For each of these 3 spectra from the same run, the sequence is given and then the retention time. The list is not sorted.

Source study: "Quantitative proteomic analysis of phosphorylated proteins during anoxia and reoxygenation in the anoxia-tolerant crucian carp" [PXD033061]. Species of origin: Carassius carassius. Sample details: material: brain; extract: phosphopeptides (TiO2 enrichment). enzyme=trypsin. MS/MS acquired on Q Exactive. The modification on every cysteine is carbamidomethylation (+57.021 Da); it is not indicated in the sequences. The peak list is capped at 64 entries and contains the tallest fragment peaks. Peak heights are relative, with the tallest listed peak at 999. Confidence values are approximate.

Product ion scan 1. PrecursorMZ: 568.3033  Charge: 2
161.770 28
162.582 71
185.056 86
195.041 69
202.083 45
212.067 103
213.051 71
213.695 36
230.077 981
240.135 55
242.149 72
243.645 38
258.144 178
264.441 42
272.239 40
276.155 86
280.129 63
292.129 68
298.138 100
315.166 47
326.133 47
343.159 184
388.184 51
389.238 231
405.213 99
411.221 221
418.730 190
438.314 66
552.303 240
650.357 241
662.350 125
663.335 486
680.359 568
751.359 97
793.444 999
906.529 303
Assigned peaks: y2 = 276.16, y3 = 389.24, y4 = 552.30, y5 = 680.36, y6 = 793.44, y7 = 906.53, b2 = 230.08, b3 = 343.16, y2-H2O = 258.14, y5-H2O = 662.35, y5-NH3 = 663.34, b2-H2O = 212.07, b2-NH3 = 213.05, b3-NH3 = 326.13, a2 = 202.08, a3 = 315.17, int. LQ = 242.15, int. QY = 292.13, int. LQY = 405.21
Proposed peptides:
#1 DNLLQYLEK, almost certain, 99%
RT: 118.5 min

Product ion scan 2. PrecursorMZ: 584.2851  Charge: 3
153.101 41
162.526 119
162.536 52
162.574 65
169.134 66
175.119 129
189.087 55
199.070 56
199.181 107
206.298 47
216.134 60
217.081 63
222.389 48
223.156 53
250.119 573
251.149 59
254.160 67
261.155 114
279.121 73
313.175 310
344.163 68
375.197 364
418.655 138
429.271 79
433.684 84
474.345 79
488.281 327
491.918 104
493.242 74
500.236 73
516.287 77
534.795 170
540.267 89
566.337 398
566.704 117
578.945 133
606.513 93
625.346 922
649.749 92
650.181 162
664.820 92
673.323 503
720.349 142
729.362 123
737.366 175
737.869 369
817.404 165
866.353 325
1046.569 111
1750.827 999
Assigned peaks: y2 = 261.16, y3 = 375.20, y4 = 488.28, y5 = 625.35, y5++ = 313.18, y11++ = 673.32, y12++ = 737.37, y12+++ = 491.92, b4 = 493.24, b7 = 866.35, b7++ = 433.68, y11-NH3++ = 664.82, a2 = 250.12, int. SE-CO = 189.09, int. SE-H2O = 199.07, int. KS = 216.13, int. SE = 217.08, int. LH-CO = 223.16, int. LH = 251.15
Proposed peptides:
#1 NYKSEEDFLHINNK, almost certain, 99%
RT: 48.0 min

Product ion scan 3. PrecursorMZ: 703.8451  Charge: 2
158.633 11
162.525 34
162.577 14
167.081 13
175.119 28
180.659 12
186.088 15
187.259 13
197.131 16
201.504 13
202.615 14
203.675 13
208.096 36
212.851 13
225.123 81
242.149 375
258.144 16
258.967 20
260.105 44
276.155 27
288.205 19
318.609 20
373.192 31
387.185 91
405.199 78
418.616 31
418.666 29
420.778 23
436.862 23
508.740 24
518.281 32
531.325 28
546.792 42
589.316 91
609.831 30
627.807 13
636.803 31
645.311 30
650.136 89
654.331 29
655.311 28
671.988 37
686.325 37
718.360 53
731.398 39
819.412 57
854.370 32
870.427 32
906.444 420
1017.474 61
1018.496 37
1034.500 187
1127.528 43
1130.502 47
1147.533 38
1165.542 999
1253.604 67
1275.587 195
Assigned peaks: y2 = 276.16, y3 = 405.20, y4 = 518.28, y5 = 589.32, y6 = 718.36, y7 = 819.41, y8 = 906.44, y9 = 1034.50, y10 = 1165.54, b2 = 242.15, b3 = 373.19, y2-H2O = 258.14, y3-H2O = 387.19, y9-NH3 = 1017.47, y9-H2O++ = 508.74, y10-H2O = 1147.53, y11-H2O = 1275.59, b2-NH3 = 225.12, int. QM = 260.11
Proposed peptides:
#1 LQMQSTEAIEEK, almost certain, 99%
RT: 39.8 min